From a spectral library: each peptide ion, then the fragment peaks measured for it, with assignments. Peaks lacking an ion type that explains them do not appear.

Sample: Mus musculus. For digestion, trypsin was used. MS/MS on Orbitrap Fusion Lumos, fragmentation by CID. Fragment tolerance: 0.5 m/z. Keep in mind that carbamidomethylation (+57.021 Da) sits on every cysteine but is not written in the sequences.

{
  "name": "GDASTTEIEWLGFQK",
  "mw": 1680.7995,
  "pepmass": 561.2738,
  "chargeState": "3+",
  "mz": [313.19,389.92,422.28,432.24,452.79,454.37,462.22,479.29,480.25,510.85,533.31,545.75,575.43,592.33,602.41,630.99,662.23,676.56,704.40,720.02,755.63,775.43,778.40,779.41,904.42,905.48,907.40,1090.46,1091.48],
  "intensity": [37,141,147,40,80,78,66,999,156,88,60,92,117,393,773,209,80,267,78,185,428,67,135,48,114,36,36,196,92],
  "assignment": ["b4-H2O","y6²⁺","y3","b5","b9²⁺","y7²⁺","y4-NH3","y4","y4 13C","y8²⁺","b6","b10²⁺","y9²⁺","y5","b11²⁺","b12²⁺","b7","y11²⁺","b13²⁺","y12²⁺","y13²⁺","b8","y6","y6 13C","b9","b9 13C","y7","b10","b10 13C"]
}
Assignment confidence: 0.99

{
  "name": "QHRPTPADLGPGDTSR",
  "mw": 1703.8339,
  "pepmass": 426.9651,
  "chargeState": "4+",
  "mz": [316.85,345.35,358.71,363.24,410.10,478.29,508.77,528.27,535.26,536.22,537.41,632.37],
  "intensity": [803,98,146,46,189,78,85,118,105,29,999,85],
  "assignment": ["y6²⁺","y7²⁺ or y3-H2O","b10³⁺","y3","b12³⁺","y4","b9²⁺","b10-H2O²⁺","y5","y5 13C","b10²⁺","y6"]
}
Assignment confidence: 0.99

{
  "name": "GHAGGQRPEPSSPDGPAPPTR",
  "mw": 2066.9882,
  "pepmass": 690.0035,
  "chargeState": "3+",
  "mz": [266.20,445.74,454.42,470.33,590.01,638.30,639.26,678.51,695.42,696.35,715.94,800.11,873.65,902.21,907.45,908.45,937.74,994.54,1178.57],
  "intensity": [38,22,31,44,34,33,13,999,199,78,37,38,48,420,51,25,876,16,21],
  "assignment": ["b3","b9²⁺","y9²⁺","y4","y12²⁺","y6","y6 13C","b14-H2O²⁺","y7","y7 13C","b15²⁺","b17²⁺","y17²⁺","y18²⁺","y9","y9 13C","y19²⁺","y10","y12"]
}
Assignment confidence: 0.99

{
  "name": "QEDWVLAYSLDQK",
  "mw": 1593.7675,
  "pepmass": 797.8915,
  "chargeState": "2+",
  "mz": [390.21,542.18,590.32,641.26,753.38,788.96,824.39,937.49,938.54,987.49,988.37,1005.40,1036.54],
  "intensity": [94,91,252,143,253,999,271,257,106,151,97,85,97],
  "assignment": ["y3","b4-NH3","y5","b5-NH3","y6","prec-H2O²⁺","y7 or b7-H2O","y8","y8 13C","b8-H2O","b8-H2O 13C","b8","y9"]
}
Assignment confidence: 0.99

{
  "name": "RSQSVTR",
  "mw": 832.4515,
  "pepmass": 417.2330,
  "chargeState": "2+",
  "mz": [157.18,158.19,175.20,259.23,276.24,372.20,408.17,459.26,462.24,530.31,541.27,558.33,559.27,590.36,591.20,641.35,659.40,677.36,678.52],
  "intensity": [115,242,493,164,80,104,999,114,78,153,82,538,152,175,50,152,708,593,95],
  "assignment": ["y1-H2O","y1-NH3","y1","y2-NH3","y2","b3","prec-H2O²⁺","b4","y4","a5","b5-NH3","b5","b5 13C","y5","y5 13C","b6-H2O","b6","y6","y6 13C"]
}
Assignment confidence: 0.99